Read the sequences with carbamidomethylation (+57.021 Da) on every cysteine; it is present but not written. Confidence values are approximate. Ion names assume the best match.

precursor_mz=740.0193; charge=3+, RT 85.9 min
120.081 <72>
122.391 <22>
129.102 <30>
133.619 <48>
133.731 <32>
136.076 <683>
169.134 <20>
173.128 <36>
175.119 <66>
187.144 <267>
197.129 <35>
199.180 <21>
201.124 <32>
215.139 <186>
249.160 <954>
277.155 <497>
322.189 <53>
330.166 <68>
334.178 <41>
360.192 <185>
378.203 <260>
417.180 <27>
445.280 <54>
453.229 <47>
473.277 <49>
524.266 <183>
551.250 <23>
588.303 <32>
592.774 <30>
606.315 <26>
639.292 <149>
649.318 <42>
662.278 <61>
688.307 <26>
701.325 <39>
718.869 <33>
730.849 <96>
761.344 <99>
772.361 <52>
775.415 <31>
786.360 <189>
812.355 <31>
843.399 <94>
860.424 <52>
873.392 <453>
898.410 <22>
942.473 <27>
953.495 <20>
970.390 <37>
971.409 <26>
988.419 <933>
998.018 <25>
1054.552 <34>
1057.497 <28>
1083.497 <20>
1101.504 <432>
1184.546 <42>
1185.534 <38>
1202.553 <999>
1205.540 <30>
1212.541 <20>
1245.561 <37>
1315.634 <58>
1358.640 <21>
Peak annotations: 175.12: y1 +R, 701.33: y5, 772.36: y6 +A, 843.40: y7 +A, 942.47: y8 +V, 1057.50: y9 +D, 1245.56: y11 +GM, 1358.64: y12 +I, 662.28: b6, 761.34: b7 +V, 120.08: imm. F, 136.08: imm. Y
Call: [Delta:H(2)C(2)]-AGYTDQVVIGMDVAASEFYR
Certainty: likely

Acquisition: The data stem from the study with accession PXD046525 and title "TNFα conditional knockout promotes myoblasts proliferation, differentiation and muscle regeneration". The analysed material came from Mus musculus. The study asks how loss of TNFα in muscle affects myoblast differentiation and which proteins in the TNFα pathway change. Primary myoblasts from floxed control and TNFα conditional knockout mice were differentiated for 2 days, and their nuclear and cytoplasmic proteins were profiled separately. The sample: material: primary myoblasts; genotype: floxed control (Tnf flox); time: 2 days differentiation; extract: cytoplasmic protein fraction. Protease used: trypsin. Instrument = Orbitrap Exploris 480; fragmentation = HCD.